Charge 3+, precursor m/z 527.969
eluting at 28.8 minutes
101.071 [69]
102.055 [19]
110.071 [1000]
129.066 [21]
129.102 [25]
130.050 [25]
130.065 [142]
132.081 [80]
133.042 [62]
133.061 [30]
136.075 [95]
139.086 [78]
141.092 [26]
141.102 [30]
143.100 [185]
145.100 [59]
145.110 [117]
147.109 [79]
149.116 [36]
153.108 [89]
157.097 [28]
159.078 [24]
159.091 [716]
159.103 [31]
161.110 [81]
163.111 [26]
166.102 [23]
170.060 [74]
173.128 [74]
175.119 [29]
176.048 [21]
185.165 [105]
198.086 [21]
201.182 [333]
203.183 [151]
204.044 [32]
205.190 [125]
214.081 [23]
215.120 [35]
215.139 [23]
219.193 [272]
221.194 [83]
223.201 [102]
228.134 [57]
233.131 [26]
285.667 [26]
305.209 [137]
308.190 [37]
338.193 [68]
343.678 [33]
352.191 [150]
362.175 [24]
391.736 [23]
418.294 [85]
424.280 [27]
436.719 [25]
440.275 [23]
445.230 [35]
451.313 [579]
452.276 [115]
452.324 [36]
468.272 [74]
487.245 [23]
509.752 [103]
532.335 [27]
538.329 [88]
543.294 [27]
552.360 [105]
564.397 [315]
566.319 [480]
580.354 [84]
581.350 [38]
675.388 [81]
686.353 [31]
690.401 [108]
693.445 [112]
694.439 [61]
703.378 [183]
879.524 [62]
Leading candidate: [iTRAQ8plex]-FNHWELK[iTRAQ8plex]
Match confidence: almost certain, 99%
PTMs: an iTRAQ 8-plex tag on the N-terminus and an iTRAQ 8-plex tag on K7
Intensity explained: 52%
Cleavages seen: 6 of 6
Measured neutral mass: 1580.885 Da
Stretches of unproven order: none
Matched peaks: y1 (451.313) | y2 (564.397) | y3 (693.445) | y4 (879.524) | b1 (452.276) | b2 (566.319) | b3 (703.378) | b3++ (352.191) | b4++ (445.230) | b5++ (509.752) | b3-NH3 (686.353) | b3-NH3++ (343.678) | b4-NH3++ (436.719) | a1 (424.280) | a2 (538.329) | a3 (675.388) | imm(E) (102.055) | imm(H) (110.071) | imm(W) (159.091) | whole tag (305.209)

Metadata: Proteolysis was carried out with trypsin. Instrument of acquisition: Q Exactive.